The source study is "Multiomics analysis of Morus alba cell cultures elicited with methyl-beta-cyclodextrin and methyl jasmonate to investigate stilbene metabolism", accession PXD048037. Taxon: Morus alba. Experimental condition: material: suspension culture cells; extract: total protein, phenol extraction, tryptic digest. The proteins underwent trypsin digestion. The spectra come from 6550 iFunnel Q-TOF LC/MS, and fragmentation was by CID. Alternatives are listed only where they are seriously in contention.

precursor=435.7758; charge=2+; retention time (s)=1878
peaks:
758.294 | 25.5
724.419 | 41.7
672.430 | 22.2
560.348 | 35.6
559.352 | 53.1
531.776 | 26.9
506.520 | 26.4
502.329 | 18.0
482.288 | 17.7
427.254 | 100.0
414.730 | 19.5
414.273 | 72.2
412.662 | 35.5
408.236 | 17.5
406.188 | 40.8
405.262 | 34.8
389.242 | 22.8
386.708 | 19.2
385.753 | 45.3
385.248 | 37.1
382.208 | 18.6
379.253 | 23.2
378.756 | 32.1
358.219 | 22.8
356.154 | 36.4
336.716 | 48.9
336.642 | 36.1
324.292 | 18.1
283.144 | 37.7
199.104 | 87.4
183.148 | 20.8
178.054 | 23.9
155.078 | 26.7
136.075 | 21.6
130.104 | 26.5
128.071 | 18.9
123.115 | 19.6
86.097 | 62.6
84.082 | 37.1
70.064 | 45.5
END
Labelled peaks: 389.24 (y3 +KAK[Carbamyl]) | 502.33 (y4 +I) | 559.35 (y5 +G) | 672.43 (y6 +L) | 336.72 (y6 2+) | 385.25 (y7 2+ +P) | 199.10 (b2 +TP) | 482.29 (b5 +LGI) | 427.25 (prec-NH3 2+) | 70.06 (imm. P) | 86.10 (imm. L/I)
ID: TPLGIKAK[Carbamyl] (80%); alternatively TPLGIK[Carbamyl]AK (10%)
Same sequence; the site is what is uncertain.
Precursor neutral mass: 869.537 Da